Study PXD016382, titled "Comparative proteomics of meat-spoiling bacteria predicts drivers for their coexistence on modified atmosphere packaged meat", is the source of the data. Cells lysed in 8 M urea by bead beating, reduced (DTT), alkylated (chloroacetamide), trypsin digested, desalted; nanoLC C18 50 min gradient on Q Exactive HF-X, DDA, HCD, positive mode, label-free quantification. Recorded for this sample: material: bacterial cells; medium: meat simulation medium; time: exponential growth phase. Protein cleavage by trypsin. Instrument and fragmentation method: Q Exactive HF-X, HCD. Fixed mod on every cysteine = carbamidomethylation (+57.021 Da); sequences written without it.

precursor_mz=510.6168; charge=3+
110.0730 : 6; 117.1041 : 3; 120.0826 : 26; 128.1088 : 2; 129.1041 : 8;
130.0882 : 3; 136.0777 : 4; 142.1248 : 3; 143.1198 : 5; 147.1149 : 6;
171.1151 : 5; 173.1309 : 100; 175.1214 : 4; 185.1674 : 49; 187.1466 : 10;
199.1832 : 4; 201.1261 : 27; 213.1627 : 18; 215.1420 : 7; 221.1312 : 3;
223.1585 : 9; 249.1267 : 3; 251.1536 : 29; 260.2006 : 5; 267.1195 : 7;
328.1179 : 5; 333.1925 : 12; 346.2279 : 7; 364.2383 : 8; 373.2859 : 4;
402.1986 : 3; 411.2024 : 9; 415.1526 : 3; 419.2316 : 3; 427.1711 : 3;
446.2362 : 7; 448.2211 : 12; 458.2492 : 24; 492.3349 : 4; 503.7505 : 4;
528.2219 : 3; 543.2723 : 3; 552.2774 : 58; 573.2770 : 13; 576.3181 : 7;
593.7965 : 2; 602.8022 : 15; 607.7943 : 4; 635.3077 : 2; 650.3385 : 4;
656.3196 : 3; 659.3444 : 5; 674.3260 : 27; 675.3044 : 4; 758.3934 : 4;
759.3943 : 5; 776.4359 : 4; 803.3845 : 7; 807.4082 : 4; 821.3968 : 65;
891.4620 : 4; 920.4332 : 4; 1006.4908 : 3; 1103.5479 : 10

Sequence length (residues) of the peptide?
The peptide is 14 residues long.

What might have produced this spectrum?
1. VILTPDDSIKN[+0.9840]GTR (prob. 99%)

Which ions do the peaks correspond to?
175.1214 -> y1, 185.1674 -> a2, 213.1627 -> b2, 328.1179 -> int. PDD, 333.1925 -> y3, 415.1526 -> int. PDDS, 446.2362 -> y8^2, 448.2211 -> y4, 503.7505 -> y9^2, 543.2723 -> y10-H2O^2, 552.2774 -> y10^2, 576.3181 -> y5, 593.7965 -> y11-H2O^2, 602.8022 -> y11^2, 650.3385 -> y12-H2O^2, 659.3444 -> y12^2, 776.4359 -> y7, 891.4620 -> y8, 1006.4908 -> y9, 1103.5479 -> y10

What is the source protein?
RND transporter (CKN69_05950, A0A5F0MF32, Carnobacterium divergens), residues 269 to 282.

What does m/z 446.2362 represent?
The annotation at m/z 446.2362 is y8^2, which stands for the last 8 residues (DSIKNGTR), charge 2+.